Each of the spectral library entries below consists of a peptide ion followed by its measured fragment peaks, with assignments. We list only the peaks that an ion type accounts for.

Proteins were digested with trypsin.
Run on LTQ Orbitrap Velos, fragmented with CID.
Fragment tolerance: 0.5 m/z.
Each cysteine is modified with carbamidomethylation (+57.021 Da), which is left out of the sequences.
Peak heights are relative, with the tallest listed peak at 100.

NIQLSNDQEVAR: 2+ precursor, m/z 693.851
- 200.11 / 5 <a2>
- 228.13 / 6 <b2>
- 246.16 / 11 <y2>
- 338.18 / 4 <b3-H2O>
- 345.24 / 9 <y3>
- 356.20 / 28 <b3>
- 357.25 / 5 <b3 iso1>
- 451.30 / 4 <b4-H2O>
- 469.40 / 15 <b4>
- 470.31 / 3 <b4 iso1>
- 474.29 / 14 <y4>
- 475.26 / 3 <y4 iso1>
- 539.40 / 6 <b5-NH3>
- 556.26 / 6 <b5>
- 571.52 / 71 <y10-H2O 2+>
- 580.44 / 48 <y10 2+>
- 602.36 / 15 <y5>
- 603.44 / 3 <y5 iso1>
- 652.49 / 6 <b6-H2O>
- 717.35 / 15 <y6>
- 718.44 / 7 <y6 iso1>
- 785.49 / 3 <b7>
- 831.43 / 31 <y7>
- 832.54 / 8 <y7 iso1>
- 896.50 / 3 <b8-NH3>
- 900.50 / 3 <y8-H2O>
- 901.42 / 6 <y8-NH3>
- 913.48 / 4 <b8>
- 918.48 / 100 <y8>
- 919.47 / 29 <y8 iso1>
- 1013.60 / 3 <y9-H2O>
- 1031.55 / 58 <y9>
- 1032.65 / 23 <y9 iso1>
- 1042.55 / 4 <b9>
- 1124.59 / 4 <b10-NH3>
- 1142.57 / 12 <y10-NH3>
- 1143.64 / 4 <y10-NH3 iso1>
- 1159.64 / 27 <y10>
- 1160.63 / 15 <y10 iso1>
Confidence: 0.99